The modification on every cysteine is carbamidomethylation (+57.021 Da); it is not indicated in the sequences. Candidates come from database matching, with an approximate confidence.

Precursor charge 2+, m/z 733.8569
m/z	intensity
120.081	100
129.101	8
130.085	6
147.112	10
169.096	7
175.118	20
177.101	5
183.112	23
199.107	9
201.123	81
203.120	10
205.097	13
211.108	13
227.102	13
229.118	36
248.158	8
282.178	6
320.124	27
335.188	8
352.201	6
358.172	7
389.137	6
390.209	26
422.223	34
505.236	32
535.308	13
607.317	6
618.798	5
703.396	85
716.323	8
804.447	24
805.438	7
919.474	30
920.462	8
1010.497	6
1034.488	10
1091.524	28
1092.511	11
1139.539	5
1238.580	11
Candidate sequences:
#1 EVFGDN(deam)TPAISSTK, probability 99%
Molecular formula: C63H99N15O25 | Monoisotopic mass: 1465.6937 Da | Error: +3.8 ppm | Explained intensity: 76% | Bonds covered: 11 of 13
Fragment matches:
120.081	100	imm. F
129.101	8	y1-18
130.085	6	y1-17
147.112	10	y1
169.096	7	internal-PA
175.118	20	n/a
177.101	5	internal-FG-28
183.112	23	n/a
199.107	9	internal-TP
201.123	81	a2
203.120	10	n/a
205.097	13	internal-FG
211.108	13	b2-18
227.102	13	n/a
229.118	36	b2
248.158	8	y2
282.178	6	internal-PAI
320.124	27	internal-FGD
335.188	8	y3
352.201	6	y7^2
358.172	7	b3-18
389.137	6	n/a
390.209	26	n/a
422.223	34	y4
505.236	32	n/a
535.308	13	y5
607.317	6	n/a
618.798	5	n/a
703.396	85	y7
716.323	8	n/a
804.447	24	y8
805.438	7	n/a
919.474	30	y9
920.462	8	n/a
1010.497	6	n/a
1034.488	10	y10
1091.524	28	y11
1092.511	11	n/a
1139.539	5	n/a
1238.580	11	y12

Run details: Protease: trypsin. Instrument: Q Exactive (fragmentation by HCD).